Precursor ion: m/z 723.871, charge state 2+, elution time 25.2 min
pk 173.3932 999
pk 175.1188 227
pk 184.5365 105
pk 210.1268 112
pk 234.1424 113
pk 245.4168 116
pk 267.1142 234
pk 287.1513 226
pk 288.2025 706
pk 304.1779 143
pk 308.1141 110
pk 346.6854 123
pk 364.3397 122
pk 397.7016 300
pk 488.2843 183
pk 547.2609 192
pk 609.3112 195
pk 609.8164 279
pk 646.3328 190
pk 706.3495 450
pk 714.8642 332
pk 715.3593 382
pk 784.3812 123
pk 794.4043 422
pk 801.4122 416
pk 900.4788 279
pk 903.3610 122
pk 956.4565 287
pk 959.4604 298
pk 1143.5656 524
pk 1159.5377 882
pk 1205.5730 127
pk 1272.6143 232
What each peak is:
y1 +R 175.1188
y2 +L 288.2025
y4 +AE 488.2843
y7 +PSE 801.4122
y8 +V 900.4788
y11 +GGE 1143.5656
b2 +FR 304.1779
b5 +GGE 547.2609
b6 +V 646.3328
b9 +PSE 959.4604
b11 +AE 1159.5377
b12 +L 1272.6143
y7-NH3 784.3812
b2-NH3 287.1513
p-H2O²⁺ 714.8642
p-NH3²⁺ 715.3593
Candidates:
- FRGGEVPSEAELR, probability 99%
Modified residues: none
Chemical formula: C62H99N19O21
Share of listed intensity explained: 56%
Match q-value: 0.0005
Source protein: Bacterial proteasome activator (FEAC_21080, A0A0D8FSK4)
Position in protein: 98-110
Species: Ferrimicrobium acidiphilum

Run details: Species: Ferrimicrobium acidiphilum DSM 19497. Proteolysis was carried out with trypsin. MS2 spectra: HCD, acquired on Orbitrap Fusion.